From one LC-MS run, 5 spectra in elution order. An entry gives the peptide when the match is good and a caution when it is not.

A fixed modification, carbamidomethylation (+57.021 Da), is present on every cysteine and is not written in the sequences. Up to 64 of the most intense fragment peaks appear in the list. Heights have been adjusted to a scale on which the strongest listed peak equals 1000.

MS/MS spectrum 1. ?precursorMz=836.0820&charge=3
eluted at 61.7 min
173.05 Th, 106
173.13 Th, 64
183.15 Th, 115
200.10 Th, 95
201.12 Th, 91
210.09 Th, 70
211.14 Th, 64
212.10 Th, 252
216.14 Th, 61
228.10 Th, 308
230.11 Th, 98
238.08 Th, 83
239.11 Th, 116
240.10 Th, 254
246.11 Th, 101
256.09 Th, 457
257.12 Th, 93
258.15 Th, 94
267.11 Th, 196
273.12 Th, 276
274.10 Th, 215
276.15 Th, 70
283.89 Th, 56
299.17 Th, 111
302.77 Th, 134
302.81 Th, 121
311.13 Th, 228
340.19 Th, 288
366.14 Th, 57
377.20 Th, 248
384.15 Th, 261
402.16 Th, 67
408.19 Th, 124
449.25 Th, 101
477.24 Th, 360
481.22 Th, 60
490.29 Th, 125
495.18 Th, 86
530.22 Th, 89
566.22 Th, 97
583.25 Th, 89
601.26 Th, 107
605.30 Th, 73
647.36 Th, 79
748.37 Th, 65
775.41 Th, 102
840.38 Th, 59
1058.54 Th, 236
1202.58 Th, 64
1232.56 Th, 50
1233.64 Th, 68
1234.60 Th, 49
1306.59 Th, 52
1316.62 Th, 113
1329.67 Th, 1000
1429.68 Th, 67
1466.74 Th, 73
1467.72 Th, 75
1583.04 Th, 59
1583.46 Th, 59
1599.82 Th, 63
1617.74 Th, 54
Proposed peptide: DGTQQAVPLEHPSSPWGLN[Deamidated]LTEK selected as M+1
Probability: 0.90
Other contenders: none close
Chemical formula: C110H169N29O38 | Theoretical neutral mass: 2504.2183 Da | Intensity explained: 63% | Bond coverage: 13 of 22 | Measured neutral mass: 2505.224 Da (M+1 peak)
Peak assignments: 276.15 = y2, 377.20 = y3, 490.29 = y4, 605.30 = y5, 775.41 = y7, 1058.54 = y9, 1329.67 = y12, 1466.74 = y13, 173.05 = b2, 274.10 = b3, 402.16 = b4, 530.22 = b5, 601.26 = b6, 258.15 = y2-H2O, 256.09 = b3-H2O, 384.15 = b4-H2O, 583.25 = b6-H2O, 1429.68 = b14-H2O, 246.11 = a3, 183.15 = int. PL-CO, 200.10 = int. QA, 211.14 = int. PL, 212.10 = int. TQ-H2O, 230.11 = int. TQ, 239.11 = int. EH-CO, 257.12 = int. QQ, 267.11 = int. EH, 299.17 = int. QAV, 340.19 = int. PLE, 477.24 = int. PLEH

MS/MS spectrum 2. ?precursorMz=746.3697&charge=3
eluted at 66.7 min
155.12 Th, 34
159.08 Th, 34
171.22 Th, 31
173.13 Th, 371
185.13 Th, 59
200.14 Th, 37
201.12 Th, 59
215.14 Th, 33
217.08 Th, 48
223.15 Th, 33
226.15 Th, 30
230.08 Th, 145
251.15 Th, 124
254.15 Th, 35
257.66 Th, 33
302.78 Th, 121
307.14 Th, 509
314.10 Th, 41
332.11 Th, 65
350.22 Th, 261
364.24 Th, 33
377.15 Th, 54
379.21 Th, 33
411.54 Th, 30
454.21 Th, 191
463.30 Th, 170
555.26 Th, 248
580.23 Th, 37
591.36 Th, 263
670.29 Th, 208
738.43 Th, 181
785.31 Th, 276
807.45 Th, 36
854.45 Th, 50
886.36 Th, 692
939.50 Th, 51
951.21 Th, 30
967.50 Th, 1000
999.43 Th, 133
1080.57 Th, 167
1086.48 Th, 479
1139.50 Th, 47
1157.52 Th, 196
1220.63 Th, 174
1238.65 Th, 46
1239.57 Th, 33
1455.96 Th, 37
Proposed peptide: VIHLQFNN[Deamidated]IASITDDTFCK
Probability: 0.70
Other contenders: VIHLQFN[Deamidated]NIASITDDTFCK - 0.30
Measured neutral mass: 2236.087 Da
Peak assignments (first sequence): 307.14 = y2, 454.21 = y3, 555.26 = y4, 670.29 = y5, 785.31 = y6, 886.36 = y7, 999.43 = y8, 1086.48 = y9, 1157.52 = y10, 350.22 = b3, 463.30 = b4, 591.36 = b5, 738.43 = b6, 967.50 = b8, 1080.57 = b9, 1238.65 = b11, 1139.50 = y10-H2O, 1220.63 = b11-H2O, 939.50 = a8, 159.08 = int. AS, 173.13 = int. SI-CO, 185.13 = int. IA, 201.12 = int. SI, 215.14 = int. IT, 217.08 = int. TD, 223.15 = int. IH-CO, 230.08 = int. NN[Deamidated], 251.15 = int. IH, 314.10 = int. TDD-H2O, 332.11 = int. TDD, 364.24 = int. IHL, 377.15 = int. FNN[Deamidated], 379.21 = int. HLQ

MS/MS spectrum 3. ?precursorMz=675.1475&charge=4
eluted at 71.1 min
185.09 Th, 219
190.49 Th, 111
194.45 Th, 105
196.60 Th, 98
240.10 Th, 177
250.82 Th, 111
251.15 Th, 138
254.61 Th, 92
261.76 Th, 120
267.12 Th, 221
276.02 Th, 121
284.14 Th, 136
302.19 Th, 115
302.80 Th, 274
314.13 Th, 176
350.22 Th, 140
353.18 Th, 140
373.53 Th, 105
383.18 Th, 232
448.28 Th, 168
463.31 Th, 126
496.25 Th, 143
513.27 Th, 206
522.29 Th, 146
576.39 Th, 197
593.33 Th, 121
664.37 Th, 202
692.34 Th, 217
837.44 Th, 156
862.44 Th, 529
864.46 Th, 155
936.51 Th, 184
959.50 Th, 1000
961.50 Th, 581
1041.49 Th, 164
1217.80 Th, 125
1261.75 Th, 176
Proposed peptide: SPEKAPLGGVILVHLIIPGLN[Deamidated]ETTVK selected as M+1
Probability: 0.80
Other contenders: none close
Measured neutral mass: 2696.561 Da (M+1 peak)
Peak assignments: 448.28 = y4, 692.34 = y6, 862.44 = y8, 959.50 = y9, 185.09 = b2, 314.13 = b3, 513.27 = b5, 837.44 = b9, 936.51 = b10, 1261.75 = b13, 251.15 = int. HL, 350.22 = int. LVH

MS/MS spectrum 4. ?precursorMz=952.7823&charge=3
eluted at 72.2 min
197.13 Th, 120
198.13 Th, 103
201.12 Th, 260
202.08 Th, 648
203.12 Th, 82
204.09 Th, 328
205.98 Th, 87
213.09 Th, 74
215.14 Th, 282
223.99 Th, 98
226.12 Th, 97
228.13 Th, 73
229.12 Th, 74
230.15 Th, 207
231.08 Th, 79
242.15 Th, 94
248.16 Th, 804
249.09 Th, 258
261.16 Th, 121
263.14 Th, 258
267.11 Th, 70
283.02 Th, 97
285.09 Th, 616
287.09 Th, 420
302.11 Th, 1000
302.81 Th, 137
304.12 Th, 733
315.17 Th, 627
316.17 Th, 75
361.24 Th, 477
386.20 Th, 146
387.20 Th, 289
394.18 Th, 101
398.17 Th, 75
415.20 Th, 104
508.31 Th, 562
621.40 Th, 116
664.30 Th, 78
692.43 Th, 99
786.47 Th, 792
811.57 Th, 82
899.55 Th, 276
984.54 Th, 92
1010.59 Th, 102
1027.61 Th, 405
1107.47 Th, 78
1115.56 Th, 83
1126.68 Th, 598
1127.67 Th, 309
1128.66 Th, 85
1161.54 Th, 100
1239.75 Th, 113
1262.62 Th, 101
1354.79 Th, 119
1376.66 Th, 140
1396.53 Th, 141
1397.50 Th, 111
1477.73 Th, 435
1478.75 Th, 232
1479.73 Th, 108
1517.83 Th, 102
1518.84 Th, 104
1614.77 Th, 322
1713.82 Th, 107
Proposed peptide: WN[Deamidated]ITM[Oxidation]ESYVVHTNYDEYAIFLTK selected as M+2
Probability: 0.90
Other contenders: none close
Chemical formula: C132H188N28O41S | Theoretical neutral mass: 2853.3207 Da | Intensity explained: 37% | Bond coverage: 13 of 22 | Measured neutral mass: 2855.325 Da (M+2 peak)
Peak assignments: 248.16 = y2, 361.24 = y3, 508.31 = y4, 621.40 = y5, 692.43 = y6, 984.54 = y8, 1262.62 = y10, 1376.66 = y11, 1477.73 = y12, 1614.77 = y13, 1713.82 = y14, 302.11 = b2, 415.20 = b3, 230.15 = y2-H2O, 1161.54 = y19-NH3^2, 285.09 = b2-NH3, 398.17 = b3-NH3, 387.20 = a3

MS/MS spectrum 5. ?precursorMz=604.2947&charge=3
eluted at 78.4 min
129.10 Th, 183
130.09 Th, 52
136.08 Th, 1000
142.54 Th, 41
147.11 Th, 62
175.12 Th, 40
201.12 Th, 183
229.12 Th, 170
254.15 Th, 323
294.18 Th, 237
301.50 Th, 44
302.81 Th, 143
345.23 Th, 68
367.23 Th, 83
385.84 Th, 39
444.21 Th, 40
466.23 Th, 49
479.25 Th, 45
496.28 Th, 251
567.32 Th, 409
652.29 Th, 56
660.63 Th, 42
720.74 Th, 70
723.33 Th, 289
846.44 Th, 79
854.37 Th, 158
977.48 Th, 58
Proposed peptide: [Delta:H(2)C(2)]-LNLEAINYMAADGDFK
Probability: 0.90
Other contenders: none close
Theoretical neutral mass: 1809.8607 Da | Intensity explained: 76% | Bond coverage: 10 of 15 | Measured neutral mass: 1809.862 Da
Peak assignments: 147.11 = y1, 294.18 = y2, 466.23 = y4, 652.29 = y6, 723.33 = y7, 854.37 = y8, 254.15 = b2, 367.23 = b3, 496.28 = b4, 567.32 = b5, 129.10 = y1-H2O, 130.09 = y1-NH3, 479.25 = b4-NH3, 136.08 = immonium Y

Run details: Organism of origin: Homo sapiens. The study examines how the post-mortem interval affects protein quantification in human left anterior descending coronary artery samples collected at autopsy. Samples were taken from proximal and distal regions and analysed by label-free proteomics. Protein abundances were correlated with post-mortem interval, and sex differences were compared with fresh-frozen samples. Digestion of the proteins employed trypsin. Fragmentation by HCD; spectra measured on Q Exactive HF.